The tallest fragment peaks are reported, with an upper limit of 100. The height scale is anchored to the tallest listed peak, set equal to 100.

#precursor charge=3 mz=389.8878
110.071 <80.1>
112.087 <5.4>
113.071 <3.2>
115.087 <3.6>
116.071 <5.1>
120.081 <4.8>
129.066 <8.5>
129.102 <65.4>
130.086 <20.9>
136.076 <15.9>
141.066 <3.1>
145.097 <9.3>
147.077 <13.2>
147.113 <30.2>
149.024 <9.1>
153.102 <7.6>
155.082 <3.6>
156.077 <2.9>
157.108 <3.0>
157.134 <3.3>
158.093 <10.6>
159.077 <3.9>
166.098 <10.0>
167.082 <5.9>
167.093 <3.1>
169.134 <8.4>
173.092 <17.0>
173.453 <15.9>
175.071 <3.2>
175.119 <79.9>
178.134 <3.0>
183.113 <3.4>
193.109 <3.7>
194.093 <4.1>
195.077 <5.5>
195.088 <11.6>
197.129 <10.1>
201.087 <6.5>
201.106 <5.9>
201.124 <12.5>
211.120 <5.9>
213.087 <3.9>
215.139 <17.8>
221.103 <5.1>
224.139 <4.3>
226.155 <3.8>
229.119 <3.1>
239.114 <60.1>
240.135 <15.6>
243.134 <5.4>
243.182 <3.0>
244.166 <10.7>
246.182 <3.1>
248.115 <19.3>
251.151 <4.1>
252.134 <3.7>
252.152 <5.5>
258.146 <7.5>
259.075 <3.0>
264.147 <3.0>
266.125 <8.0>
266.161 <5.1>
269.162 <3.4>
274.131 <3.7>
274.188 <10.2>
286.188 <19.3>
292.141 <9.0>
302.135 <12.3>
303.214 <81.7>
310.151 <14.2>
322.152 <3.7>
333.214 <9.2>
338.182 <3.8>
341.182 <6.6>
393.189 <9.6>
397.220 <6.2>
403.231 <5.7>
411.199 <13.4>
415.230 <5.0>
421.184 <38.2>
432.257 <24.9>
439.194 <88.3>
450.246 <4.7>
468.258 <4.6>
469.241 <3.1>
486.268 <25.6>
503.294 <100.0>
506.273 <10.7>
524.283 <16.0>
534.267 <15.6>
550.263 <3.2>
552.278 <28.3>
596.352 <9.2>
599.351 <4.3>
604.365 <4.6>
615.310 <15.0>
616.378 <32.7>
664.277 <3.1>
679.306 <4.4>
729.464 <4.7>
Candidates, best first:
1. HTAEIIAEKR 99%
Mods: none; Calculated mass: 1166.6408 Da; Matched intensity: 63%; Cleavages seen: 8 of 9; Species: Fusobacterium nucleatum; Precursor neutral mass: 1166.642 Da; Order taken from the database: H1-T2
Marked peaks:
* 503.294 = y4
* 439.194 = b4
* 303.214 = y2
* 110.071 = H immonium
* 175.119 = y1
* 239.114 = b2
* 421.184 = b4-H2O
* 616.378 = y5
* 552.278 = b5
* 486.268 = y4-NH3
* 432.257 = y3
* 286.188 = y2-NH3
* 215.139 = internal EI-CO
* 173.092 = internal TA
* 524.283 = a5
* 534.267 = b5-H2O
* 240.135 = internal EK-H2O
* 310.151 = b3
* 411.199 = a4
* 302.135 = internal TAE
* 158.093 = y1-NH3
* 145.097 = internal TA-CO
* 292.141 = b3-H2O
* 258.146 = internal EK
* 201.087 = internal AE
* 211.120 = a2
* 252.152 = y4(2+)
* 112.087 = R-NH3 immonium
* 243.134 = internal EI
* 221.103 = b2-H2O
* 415.230 = y3-NH3
* 729.464 = y6
* 599.351 = y5-NH3
* 155.082 = internal TA-H2O
* 157.108 = y1-H2O

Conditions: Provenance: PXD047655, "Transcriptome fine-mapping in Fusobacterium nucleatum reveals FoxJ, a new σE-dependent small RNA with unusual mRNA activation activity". Taxon: Fusobacterium nucleatum subsp. nucleatum ATCC 23726. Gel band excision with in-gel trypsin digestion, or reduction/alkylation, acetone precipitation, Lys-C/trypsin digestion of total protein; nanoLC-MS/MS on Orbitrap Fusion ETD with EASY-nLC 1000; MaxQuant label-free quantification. Experimental condition: strain: ATCC 23726; material: cells; genome: NZ_CP028109.1. Peptides were generated by digestion with trypsin. The spectra come from Orbitrap Fusion, and fragmentation was by HCD.